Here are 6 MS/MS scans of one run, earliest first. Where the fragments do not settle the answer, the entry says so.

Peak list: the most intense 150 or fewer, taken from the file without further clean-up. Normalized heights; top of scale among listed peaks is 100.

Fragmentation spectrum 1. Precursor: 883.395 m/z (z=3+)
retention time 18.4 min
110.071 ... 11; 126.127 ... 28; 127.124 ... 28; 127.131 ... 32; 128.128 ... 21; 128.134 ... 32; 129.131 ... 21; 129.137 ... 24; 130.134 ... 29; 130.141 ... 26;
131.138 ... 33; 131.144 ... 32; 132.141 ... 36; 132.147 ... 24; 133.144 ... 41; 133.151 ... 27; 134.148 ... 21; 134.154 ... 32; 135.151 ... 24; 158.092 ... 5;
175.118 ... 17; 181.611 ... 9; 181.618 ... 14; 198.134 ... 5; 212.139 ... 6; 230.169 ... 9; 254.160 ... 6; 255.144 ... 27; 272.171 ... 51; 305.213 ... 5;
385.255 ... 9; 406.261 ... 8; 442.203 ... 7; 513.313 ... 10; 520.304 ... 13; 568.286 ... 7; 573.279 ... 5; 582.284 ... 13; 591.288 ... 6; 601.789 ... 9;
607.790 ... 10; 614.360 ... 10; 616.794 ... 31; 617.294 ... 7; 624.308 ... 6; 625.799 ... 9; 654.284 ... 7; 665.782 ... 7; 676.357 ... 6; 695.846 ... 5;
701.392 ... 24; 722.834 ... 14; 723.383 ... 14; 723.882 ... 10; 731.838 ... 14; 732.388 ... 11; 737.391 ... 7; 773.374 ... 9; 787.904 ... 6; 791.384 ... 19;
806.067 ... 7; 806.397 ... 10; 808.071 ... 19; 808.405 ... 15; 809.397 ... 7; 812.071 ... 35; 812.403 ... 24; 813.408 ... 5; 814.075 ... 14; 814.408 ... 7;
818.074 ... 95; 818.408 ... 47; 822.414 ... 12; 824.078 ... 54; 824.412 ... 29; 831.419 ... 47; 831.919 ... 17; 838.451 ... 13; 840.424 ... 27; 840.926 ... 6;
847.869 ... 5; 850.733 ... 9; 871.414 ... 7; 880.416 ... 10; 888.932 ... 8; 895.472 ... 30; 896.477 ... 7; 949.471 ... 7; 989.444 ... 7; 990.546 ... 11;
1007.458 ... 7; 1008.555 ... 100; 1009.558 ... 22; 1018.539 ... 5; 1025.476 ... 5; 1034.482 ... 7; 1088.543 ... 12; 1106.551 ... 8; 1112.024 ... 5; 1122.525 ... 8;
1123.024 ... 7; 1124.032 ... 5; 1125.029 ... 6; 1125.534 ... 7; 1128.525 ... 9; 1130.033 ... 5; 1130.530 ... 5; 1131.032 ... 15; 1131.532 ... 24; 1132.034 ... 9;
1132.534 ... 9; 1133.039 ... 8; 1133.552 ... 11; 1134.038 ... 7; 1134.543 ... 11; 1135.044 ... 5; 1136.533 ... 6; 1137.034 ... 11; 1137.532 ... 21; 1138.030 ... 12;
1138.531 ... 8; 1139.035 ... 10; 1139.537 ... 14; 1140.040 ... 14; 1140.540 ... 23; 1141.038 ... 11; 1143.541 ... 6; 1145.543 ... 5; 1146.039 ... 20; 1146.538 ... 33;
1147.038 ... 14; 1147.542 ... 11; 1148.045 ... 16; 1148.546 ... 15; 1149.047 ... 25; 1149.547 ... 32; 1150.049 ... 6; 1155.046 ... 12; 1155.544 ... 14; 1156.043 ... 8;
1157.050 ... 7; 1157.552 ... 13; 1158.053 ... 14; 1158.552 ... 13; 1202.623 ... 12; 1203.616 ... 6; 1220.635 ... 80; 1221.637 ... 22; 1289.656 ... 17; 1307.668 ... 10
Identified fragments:
175.118  y1
272.171  y2
385.255  y3
513.313  y4
614.360  y5
701.392  y6
838.451  y7
895.472  y8
1008.555  y9
1220.635  y11
880.416  y15++
406.261  b1
520.304  b2
158.092  y1-NH3
254.160  y2-H2O
255.144  y2-NH3
990.546  y9-H2O
1106.551  y10-NH3
1202.623  y11-H2O
1289.656  y12-H3PO4
723.383  y13-H3PO4++
787.904  y14-H3PO4++
831.419  y15-H3PO4++
888.932  y16-H3PO4++
676.357  b4-H3PO4
791.384  b5-H3PO4
1007.458  b7-H3PO4
582.284  b8-H3PO4++
665.782  b9-H3PO4++
850.733  precursor-H3PO4+++
110.071  Imm-H
305.213  cleaved tag
126.127  tag reporter
127.124  tag reporter
127.131  tag reporter
128.128  tag reporter
128.134  tag reporter
129.131  tag reporter
129.137  tag reporter
130.134  tag reporter
130.141  tag reporter
131.138  tag reporter
131.144  tag reporter
132.141  tag reporter
132.147  tag reporter
133.144  tag reporter
133.151  tag reporter
134.148  tag reporter
134.154  tag reporter
135.151  tag reporter
723.882  y13-H3PO4++ M+1
831.919  y15-H3PO4++ M+1
896.477  y8 M+1
1009.558  y9 M+1
1203.616  y11-H2O M+1
1221.637  y11 M+1
Possible peptides: {"[TMTpro]-TNSS[Phospho]DSERS[Phospho]PDLGHSTQIPR": "65%", "[TMTpro]-TNS[Phospho]SDSERS[Phospho]PDLGHSTQIPR": "25%", "[TMTpro]-TNSSDS[Phospho]ERS[Phospho]PDLGHSTQIPR": "5%"}
Taxon: Homo sapiens

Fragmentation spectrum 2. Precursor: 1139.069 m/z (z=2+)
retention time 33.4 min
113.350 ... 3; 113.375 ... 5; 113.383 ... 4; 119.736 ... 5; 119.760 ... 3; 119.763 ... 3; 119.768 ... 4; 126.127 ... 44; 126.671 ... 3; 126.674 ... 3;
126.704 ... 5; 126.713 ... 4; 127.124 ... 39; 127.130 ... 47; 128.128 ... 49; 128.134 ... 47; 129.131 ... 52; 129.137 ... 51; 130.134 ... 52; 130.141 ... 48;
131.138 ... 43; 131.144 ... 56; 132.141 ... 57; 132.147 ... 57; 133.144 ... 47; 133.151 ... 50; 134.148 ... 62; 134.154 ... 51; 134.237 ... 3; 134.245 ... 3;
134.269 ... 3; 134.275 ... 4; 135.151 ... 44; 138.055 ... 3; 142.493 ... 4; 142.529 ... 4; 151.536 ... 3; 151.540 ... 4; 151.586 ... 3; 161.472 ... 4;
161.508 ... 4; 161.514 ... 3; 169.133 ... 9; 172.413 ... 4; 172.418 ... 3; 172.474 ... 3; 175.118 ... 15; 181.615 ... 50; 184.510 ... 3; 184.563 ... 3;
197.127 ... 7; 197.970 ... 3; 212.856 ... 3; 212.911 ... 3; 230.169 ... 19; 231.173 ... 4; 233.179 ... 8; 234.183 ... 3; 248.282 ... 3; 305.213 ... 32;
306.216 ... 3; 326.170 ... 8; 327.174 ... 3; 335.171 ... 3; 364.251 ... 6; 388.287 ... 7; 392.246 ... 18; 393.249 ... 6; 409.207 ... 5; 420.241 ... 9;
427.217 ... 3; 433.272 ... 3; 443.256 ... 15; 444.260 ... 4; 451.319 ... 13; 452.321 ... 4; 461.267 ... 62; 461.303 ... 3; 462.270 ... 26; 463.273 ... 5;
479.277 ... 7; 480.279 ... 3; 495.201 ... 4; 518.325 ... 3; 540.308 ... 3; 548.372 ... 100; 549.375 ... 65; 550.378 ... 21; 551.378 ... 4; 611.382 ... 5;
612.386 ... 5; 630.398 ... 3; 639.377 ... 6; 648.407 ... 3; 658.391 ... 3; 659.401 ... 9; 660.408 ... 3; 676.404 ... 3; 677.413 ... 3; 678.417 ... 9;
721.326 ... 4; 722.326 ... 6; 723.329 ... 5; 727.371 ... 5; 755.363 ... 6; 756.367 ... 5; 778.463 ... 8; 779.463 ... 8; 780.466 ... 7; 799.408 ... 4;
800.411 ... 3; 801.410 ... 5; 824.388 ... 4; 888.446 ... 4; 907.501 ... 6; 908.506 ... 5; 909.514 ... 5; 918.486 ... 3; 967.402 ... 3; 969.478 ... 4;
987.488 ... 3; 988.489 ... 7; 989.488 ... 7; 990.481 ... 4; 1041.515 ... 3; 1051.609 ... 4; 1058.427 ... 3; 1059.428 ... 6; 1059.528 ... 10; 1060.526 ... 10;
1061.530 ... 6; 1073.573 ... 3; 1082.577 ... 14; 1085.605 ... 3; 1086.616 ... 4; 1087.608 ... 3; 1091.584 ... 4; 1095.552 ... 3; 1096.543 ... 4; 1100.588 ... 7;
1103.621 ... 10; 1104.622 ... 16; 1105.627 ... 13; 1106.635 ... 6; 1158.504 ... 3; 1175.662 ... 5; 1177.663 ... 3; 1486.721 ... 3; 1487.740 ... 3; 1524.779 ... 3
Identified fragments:
451.319  y1
548.372  y2
677.413  y3
778.463  y4
907.501  y5
1103.621  y7
392.246  b1
755.363  b4
659.401  y3-H2O
1085.605  y7-H2O
461.267  b2-H3PO4
364.251  a1
727.371  a4
326.170  internal PVE
427.217  internal PVET
305.213  cleaved tag
126.127  tag reporter
127.124  tag reporter
127.130  tag reporter
128.128  tag reporter
128.134  tag reporter
129.131  tag reporter
129.137  tag reporter
130.134  tag reporter
130.141  tag reporter
131.138  tag reporter
131.144  tag reporter
132.141  tag reporter
132.147  tag reporter
133.144  tag reporter
133.151  tag reporter
134.148  tag reporter
134.154  tag reporter
135.151  tag reporter
306.216  cleaved tag M+1
327.174  internal PVE M+1
393.249  b1 M+1
452.321  y1 M+1
462.270  b2-H3PO4 M+1
463.273  b2-H3PO4 M+2
549.375  y2 M+1
550.378  y2 M+2
551.378  y2 M+3
660.408  y3-H2O M+1
756.367  b4 M+1
908.506  y5 M+1
909.514  y5 M+2
Possible peptides: {"[TMTpro]-SS[Phospho]PVC[Carbamidomethyl]STAPVETEPK[TMTpro]": "60%", "[TMTpro]-SSPVC[Carbamidomethyl]S[Phospho]TAPVETEPK[TMTpro]": "20%", "[TMTpro]-SSPVC[Carbamidomethyl]ST[Phospho]APVETEPK[TMTpro]": "15%"}
Taxon: Homo sapiens

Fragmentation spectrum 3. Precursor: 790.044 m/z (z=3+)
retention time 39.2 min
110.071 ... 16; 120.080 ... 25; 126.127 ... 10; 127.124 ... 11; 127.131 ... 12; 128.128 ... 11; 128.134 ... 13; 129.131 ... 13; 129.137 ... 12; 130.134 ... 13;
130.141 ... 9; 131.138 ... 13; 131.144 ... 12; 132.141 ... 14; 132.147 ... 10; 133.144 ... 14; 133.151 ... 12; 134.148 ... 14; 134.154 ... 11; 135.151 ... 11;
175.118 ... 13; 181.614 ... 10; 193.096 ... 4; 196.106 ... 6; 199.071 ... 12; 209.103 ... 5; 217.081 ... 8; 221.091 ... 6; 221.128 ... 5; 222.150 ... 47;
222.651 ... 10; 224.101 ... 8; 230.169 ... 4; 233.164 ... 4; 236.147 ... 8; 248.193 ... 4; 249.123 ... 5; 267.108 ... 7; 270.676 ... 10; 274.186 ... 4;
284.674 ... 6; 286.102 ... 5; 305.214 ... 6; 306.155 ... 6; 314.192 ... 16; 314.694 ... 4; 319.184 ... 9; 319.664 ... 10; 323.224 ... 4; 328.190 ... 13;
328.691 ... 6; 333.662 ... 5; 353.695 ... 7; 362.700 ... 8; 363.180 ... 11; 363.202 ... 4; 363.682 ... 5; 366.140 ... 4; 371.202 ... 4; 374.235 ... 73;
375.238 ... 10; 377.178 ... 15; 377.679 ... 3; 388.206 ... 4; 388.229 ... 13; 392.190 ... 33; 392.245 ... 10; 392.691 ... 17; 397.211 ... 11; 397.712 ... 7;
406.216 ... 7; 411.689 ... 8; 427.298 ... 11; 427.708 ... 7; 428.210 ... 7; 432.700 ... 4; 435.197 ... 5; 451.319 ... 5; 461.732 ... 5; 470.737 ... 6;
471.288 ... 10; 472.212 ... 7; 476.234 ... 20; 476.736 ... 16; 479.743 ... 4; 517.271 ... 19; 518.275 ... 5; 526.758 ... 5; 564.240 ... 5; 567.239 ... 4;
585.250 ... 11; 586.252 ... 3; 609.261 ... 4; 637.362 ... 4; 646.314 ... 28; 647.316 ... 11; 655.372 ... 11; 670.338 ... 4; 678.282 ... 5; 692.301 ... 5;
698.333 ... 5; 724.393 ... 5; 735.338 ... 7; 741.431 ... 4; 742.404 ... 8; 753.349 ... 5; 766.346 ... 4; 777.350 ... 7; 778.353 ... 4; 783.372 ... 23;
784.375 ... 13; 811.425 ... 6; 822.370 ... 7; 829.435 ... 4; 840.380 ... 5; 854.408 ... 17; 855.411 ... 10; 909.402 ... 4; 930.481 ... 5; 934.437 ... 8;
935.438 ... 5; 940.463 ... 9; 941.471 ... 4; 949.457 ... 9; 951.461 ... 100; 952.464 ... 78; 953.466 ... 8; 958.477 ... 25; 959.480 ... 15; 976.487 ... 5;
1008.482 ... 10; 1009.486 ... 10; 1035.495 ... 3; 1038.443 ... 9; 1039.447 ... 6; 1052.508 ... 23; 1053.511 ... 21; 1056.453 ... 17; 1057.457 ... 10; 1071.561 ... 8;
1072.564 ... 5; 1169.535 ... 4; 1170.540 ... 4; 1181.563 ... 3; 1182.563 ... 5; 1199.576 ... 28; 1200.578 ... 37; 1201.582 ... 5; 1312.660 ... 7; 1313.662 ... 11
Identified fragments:
175.118  y1
274.186  y2
388.229  y3
517.271  y4
646.314  y5
783.372  y6
392.190  y6++
854.408  y7
427.708  y7++
951.461  y8
476.234  y8++
1052.508  y9
526.758  y9++
1199.576  y10
1312.660  y11
472.212  b1
753.349  b4
840.380  b5
1056.453  b7
1169.535  b8
371.202  y3-NH3
766.346  y6-NH3
934.437  y8-NH3
1181.563  y10-H2O
471.288  b2-H3PO4
655.372  b4-H3PO4
735.338  b4-H2O
742.404  b5-H3PO4
822.370  b5-H2O
829.435  b6-H3PO4
909.402  b6-H2O
958.477  b7-H3PO4
1038.443  b7-H2O
1071.561  b8-H3PO4
199.071  internal SE-H2O
209.103  internal AH
217.081  internal SE
221.128  internal FT-CO
249.123  internal FT
267.108  internal HE
306.155  internal PAH
435.197  internal PAHE
564.240  internal PAHEE
585.250  internal PPSSSE
678.282  internal PAHEEN
110.071  Imm-H
120.080  Imm-F
305.214  cleaved tag
126.127  tag reporter
127.124  tag reporter
127.131  tag reporter
128.128  tag reporter
128.134  tag reporter
129.131  tag reporter
129.137  tag reporter
130.134  tag reporter
130.141  tag reporter
131.138  tag reporter
131.144  tag reporter
132.141  tag reporter
132.147  tag reporter
133.144  tag reporter
133.151  tag reporter
134.148  tag reporter
134.154  tag reporter
135.151  tag reporter
392.691  y6++ M+1
428.210  y7++ M+1
476.736  y8++ M+1
518.275  y4 M+1
586.252  internal PPSSSE M+1
647.316  y5 M+1
784.375  y6 M+1
855.411  y7 M+1
935.438  y8-NH3 M+1
952.464  y8 M+1
953.466  y8 M+2
959.480  b7-H3PO4 M+1
1039.447  b7-H2O M+1
1053.511  y9 M+1
1057.457  b7 M+1
1072.564  b8-H3PO4 M+1
1170.540  b8 M+1
1200.578  y10 M+1
1201.582  y10 M+2
1313.662  y11 M+1
Possible peptides: {"[TMTpro]-S[Phospho]PPSSSEIFTPAHEENVR": "99%"}
Backbone bonds with an ion: 14 of 17
Taxon: Homo sapiens

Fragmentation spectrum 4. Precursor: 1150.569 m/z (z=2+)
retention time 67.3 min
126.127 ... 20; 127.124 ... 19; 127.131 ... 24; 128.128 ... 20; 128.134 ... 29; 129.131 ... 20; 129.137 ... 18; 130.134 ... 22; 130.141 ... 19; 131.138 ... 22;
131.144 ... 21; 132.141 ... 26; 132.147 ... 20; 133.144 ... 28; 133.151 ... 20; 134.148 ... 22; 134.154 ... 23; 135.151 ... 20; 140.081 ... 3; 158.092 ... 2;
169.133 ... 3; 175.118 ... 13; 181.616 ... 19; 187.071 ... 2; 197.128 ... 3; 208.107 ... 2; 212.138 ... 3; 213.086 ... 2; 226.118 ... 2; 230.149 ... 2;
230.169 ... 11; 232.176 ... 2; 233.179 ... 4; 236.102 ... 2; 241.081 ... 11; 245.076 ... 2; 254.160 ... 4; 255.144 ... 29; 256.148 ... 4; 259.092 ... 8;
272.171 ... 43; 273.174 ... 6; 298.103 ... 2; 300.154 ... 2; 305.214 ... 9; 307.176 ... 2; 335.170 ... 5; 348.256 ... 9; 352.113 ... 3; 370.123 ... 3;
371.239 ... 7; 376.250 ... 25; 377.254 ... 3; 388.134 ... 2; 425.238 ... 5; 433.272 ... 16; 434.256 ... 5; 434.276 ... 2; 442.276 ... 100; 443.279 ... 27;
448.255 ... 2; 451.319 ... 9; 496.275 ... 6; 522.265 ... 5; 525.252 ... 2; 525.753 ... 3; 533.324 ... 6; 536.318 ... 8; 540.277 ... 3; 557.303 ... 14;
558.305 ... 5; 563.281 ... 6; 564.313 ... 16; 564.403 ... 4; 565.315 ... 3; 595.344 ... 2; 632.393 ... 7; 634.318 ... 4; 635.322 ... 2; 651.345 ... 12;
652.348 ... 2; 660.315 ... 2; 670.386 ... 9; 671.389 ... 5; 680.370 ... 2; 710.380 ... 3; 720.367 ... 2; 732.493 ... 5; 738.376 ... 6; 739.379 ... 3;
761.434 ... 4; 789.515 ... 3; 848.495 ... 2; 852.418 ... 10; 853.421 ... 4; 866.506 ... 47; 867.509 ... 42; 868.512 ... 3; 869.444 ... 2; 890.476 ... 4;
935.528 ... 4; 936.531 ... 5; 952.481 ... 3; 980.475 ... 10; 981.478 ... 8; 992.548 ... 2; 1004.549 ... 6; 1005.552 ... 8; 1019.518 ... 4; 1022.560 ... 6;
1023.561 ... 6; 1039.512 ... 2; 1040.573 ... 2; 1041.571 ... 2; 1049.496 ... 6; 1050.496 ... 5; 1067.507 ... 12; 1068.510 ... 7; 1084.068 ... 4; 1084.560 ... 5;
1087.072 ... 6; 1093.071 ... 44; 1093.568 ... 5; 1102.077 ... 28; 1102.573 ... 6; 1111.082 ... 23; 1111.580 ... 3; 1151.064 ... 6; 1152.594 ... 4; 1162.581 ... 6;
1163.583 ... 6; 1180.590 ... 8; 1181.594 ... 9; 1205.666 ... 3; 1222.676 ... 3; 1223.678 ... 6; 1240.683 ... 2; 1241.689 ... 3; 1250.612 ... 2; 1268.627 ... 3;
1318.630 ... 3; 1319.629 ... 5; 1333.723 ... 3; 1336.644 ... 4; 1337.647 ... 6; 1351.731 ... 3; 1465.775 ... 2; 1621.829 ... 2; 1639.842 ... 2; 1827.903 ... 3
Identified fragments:
175.118  y1
272.171  y2
371.239  y3
442.276  y4
557.303  y5
670.386  y6
866.506  y8
376.250  b1
433.272  b2
564.313  b3
651.345  b4
738.376  b5
852.418  b6
980.475  b7
1067.507  b8
1180.590  b9
158.092  y1-NH3
254.160  y2-H2O
255.144  y2-NH3
540.277  y5-NH3
848.495  y8-H2O
935.528  y9-H3PO4
1022.560  y10-H3PO4
1222.676  y12-H3PO4
720.367  b5-H2O
1049.496  b8-H2O
1162.581  b9-H2O
1336.644  b11-H3PO4
348.256  a1
536.318  a3
710.380  a5
952.481  a7
1039.512  a8
1152.594  a9
169.133  internal PV-CO
187.071  internal DA
197.128  internal PV
300.154  internal LDA
425.238  internal PVLD
496.275  internal PVLDA
595.344  internal PVLDAV
305.214  cleaved tag
126.127  tag reporter
127.124  tag reporter
127.131  tag reporter
128.128  tag reporter
128.134  tag reporter
129.131  tag reporter
129.137  tag reporter
130.134  tag reporter
130.141  tag reporter
131.138  tag reporter
131.144  tag reporter
132.141  tag reporter
132.147  tag reporter
133.144  tag reporter
133.151  tag reporter
134.148  tag reporter
134.154  tag reporter
135.151  tag reporter
256.148  y2-NH3 M+1
273.174  y2 M+1
377.254  b1 M+1
434.276  b2 M+1
443.279  y4 M+1
558.305  y5 M+1
565.315  b3 M+1
652.348  b4 M+1
671.389  y6 M+1
739.379  b5 M+1
853.421  b6 M+1
867.509  y8 M+1
868.512  y8 M+2
936.531  y9-H3PO4 M+1
981.478  b7 M+1
1023.561  y10-H3PO4 M+1
1050.496  b8-H2O M+1
1068.510  b8 M+1
1163.583  b9-H2O M+1
1181.594  b9 M+1
1337.647  b11-H3PO4 M+1
Possible peptides: {"[TMTpro]-AGMSSNQSISS[Phospho]PVLDAVPR": "98%"}
Backbone bonds with an ion: 16 of 18
Taxon: Homo sapiens

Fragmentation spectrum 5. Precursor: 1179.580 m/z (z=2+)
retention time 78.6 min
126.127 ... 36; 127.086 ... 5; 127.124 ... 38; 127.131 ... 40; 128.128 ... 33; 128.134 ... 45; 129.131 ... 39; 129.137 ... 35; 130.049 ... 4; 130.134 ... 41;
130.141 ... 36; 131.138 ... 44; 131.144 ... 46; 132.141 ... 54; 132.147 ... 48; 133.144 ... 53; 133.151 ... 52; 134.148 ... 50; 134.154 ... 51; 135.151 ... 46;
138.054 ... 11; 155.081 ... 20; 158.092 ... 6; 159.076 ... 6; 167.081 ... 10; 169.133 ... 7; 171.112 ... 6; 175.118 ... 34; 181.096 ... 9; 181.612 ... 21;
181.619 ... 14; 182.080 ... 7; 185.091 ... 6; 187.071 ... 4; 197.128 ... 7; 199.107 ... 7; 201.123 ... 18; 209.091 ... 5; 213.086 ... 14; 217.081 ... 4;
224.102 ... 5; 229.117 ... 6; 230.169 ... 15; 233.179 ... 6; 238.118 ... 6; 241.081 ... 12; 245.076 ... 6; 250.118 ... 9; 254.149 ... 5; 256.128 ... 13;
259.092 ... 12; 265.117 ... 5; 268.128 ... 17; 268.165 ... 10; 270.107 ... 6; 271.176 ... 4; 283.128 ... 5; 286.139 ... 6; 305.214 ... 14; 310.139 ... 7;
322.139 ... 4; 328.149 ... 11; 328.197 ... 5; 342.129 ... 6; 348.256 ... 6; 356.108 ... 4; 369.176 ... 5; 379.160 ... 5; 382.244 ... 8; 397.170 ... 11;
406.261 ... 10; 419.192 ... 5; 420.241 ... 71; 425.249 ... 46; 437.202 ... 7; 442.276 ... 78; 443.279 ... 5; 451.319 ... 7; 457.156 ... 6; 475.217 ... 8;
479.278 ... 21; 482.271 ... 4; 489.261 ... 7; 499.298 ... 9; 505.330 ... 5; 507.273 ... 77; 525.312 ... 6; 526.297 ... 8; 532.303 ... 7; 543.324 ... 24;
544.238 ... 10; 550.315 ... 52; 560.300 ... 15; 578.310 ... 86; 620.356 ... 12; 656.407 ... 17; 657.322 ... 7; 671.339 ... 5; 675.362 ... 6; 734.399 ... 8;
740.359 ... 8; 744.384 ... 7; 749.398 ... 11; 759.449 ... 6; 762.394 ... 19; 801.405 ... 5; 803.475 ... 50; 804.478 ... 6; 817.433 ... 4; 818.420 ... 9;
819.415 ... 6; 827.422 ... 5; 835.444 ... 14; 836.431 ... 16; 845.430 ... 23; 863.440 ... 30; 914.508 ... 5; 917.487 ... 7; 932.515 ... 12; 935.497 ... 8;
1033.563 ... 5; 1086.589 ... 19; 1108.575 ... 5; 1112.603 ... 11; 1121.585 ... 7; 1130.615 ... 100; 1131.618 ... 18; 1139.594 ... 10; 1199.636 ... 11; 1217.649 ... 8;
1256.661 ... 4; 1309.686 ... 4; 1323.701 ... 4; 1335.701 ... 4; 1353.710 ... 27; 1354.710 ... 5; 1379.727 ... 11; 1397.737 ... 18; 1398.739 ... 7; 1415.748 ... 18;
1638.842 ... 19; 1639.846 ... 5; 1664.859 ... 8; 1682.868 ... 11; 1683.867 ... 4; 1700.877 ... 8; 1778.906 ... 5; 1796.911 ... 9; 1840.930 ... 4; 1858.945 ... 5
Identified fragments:
175.118  y1
442.276  y4
543.324  y5
656.407  y6
803.475  y7
932.515  y8
1033.563  y9
1130.615  y10
420.241  b1
507.273  b2
578.310  b3
675.362  b4
762.394  b5
863.440  b6
158.092  y1-NH3
271.176  y2-NH3
328.197  y3-NH3
425.249  y4-NH3
525.312  y5-H2O
526.297  y5-NH3
914.508  y8-H2O
1112.603  y10-H2O
1199.636  y11-H3PO4
1397.737  y13-H3PO4
1682.868  y16-H3PO4
1840.930  y18-H3PO4
489.261  b2-H2O
560.300  b3-H2O
744.384  b5-H2O
845.430  b6-H2O
479.278  a2
550.315  a3
734.399  a5
835.444  a6
127.086  internal PG-CO
155.081  internal PG
159.076  internal SA
167.081  internal PS-H2O
171.112  internal GL
181.096  internal TP-H2O
185.091  internal PS
199.107  internal TP
238.118  internal SAP-H2O
256.128  internal SAP
268.128  internal PST-H2O
268.165  internal PGL
286.139  internal PST
310.139  internal PTE-H2O
328.149  internal PTE
475.217  internal PTEF
305.214  cleaved tag
126.127  tag reporter
127.124  tag reporter
127.131  tag reporter
128.128  tag reporter
128.134  tag reporter
129.131  tag reporter
129.137  tag reporter
130.134  tag reporter
130.141  tag reporter
131.138  tag reporter
131.144  tag reporter
132.141  tag reporter
132.147  tag reporter
133.144  tag reporter
133.151  tag reporter
134.148  tag reporter
134.154  tag reporter
135.151  tag reporter
443.279  y4 M+1
804.478  y7 M+1
1131.618  y10 M+1
1398.739  y13-H3PO4 M+1
1683.867  y16-H3PO4 M+1
Possible peptides: {"[TMTpro]-DSAPSTPTS[Phospho]PTEFLTPGLR": "45%", "[TMTpro]-DSAPST[Phospho]PTSPTEFLTPGLR": "40%", "[TMTpro]-DSAPSTPT[Phospho]SPTEFLTPGLR": "15%"}
Taxon: Homo sapiens

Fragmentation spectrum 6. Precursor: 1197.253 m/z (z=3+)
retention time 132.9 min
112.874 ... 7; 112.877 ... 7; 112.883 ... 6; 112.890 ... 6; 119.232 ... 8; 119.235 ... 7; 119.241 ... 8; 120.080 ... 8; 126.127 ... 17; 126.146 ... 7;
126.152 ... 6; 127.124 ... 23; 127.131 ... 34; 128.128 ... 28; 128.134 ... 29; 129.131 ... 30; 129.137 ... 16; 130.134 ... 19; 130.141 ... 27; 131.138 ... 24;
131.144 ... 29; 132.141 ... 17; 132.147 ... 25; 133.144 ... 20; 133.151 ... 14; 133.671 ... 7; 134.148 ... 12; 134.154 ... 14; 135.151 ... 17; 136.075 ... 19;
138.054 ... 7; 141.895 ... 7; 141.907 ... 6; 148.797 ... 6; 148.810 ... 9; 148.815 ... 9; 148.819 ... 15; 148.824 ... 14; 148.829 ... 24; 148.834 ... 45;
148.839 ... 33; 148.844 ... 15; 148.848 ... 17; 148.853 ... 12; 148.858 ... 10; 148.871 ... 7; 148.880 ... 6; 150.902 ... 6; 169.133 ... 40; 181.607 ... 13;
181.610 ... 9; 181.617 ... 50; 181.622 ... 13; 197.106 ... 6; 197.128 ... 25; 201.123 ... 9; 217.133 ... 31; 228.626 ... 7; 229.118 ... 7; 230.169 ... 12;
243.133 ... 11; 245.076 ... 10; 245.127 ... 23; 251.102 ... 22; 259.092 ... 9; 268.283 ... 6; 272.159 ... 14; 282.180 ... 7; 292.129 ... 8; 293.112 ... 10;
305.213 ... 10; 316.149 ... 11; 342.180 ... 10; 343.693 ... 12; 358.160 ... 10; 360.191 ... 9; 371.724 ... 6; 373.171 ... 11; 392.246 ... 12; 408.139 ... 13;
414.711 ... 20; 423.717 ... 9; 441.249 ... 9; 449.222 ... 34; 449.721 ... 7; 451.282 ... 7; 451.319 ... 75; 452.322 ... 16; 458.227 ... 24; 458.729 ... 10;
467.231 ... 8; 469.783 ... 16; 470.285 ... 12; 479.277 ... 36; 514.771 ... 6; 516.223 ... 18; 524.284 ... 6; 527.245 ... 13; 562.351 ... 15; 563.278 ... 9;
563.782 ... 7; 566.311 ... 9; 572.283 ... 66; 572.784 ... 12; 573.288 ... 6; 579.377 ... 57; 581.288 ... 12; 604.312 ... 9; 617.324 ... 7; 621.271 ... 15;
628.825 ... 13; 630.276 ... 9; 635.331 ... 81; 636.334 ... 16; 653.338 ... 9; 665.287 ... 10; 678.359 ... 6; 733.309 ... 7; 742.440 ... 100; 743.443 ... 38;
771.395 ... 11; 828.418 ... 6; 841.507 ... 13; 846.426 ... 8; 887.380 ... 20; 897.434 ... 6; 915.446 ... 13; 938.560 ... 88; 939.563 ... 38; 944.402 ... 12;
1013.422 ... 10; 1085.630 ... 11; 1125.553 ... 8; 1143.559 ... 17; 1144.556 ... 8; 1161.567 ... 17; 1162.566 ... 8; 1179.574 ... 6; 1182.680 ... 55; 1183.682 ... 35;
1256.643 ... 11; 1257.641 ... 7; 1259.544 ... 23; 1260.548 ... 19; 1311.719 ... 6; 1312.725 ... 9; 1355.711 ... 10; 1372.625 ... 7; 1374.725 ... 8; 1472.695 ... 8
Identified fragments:
451.319  y1
579.377  y2
742.440  y3
371.724  y3++
841.507  y4
938.560  y5
469.783  y5++
1085.630  y6
1182.680  y7
1311.719  y8
392.246  b1
479.277  b2
566.311  b3
733.309  b4
887.380  b6
944.402  b7
1259.544  b10
1372.625  b11
562.351  y2-NH3
915.446  y12-H2O++
635.331  b4-H3PO4
846.426  b7-H3PO4
1013.422  b8-H2O
1161.567  b10-H3PO4
451.282  a2
169.133  internal PV-CO
197.128  internal PV
201.123  internal SL
217.133  internal PF-CO
229.118  internal LD
243.133  internal LE
245.076  internal ED
245.127  internal PF
259.092  internal EE
272.159  internal SAL
292.129  internal YQ
293.112  internal YE
316.149  internal SLD
342.180  internal PFP
358.160  internal LED
360.191  internal PVY
373.171  internal GSLD
408.139  internal EDY
441.249  internal PFPV
527.245  internal PGGSLD
604.312  internal PFPVY
120.080  Imm-F
136.075  Imm-Y
305.213  cleaved tag
126.127  tag reporter
127.124  tag reporter
127.131  tag reporter
128.128  tag reporter
128.134  tag reporter
129.131  tag reporter
129.137  tag reporter
130.134  tag reporter
130.141  tag reporter
131.138  tag reporter
131.144  tag reporter
132.141  tag reporter
132.147  tag reporter
133.144  tag reporter
133.151  tag reporter
134.148  tag reporter
134.154  tag reporter
135.151  tag reporter
452.322  y1 M+1
470.285  y5++ M+1
636.334  b4-H3PO4 M+1
743.443  y3 M+1
939.563  y5 M+1
1162.566  b10-H3PO4 M+1
1183.682  y7 M+1
1260.548  b10 M+1
1312.725  y8 M+1
Possible peptides: {"[TMTpro]-SSSS[Phospho]PGGSLDLVSALEDYEEPFPVYQK[TMTpro]": "95%"}
Backbone bonds with an ion: 16 of 26

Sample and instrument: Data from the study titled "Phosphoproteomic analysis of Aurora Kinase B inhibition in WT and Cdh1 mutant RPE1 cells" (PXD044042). Origin (species): Homo sapiens. The sample: strain: RPE1; material: cells; tmt mix: wild type and Cdh1 mutant, barasertib and untreated. The peptides come from proteins digested with trypsin. Acquisition details: instrument Orbitrap Eclipse, fragmentation HCD.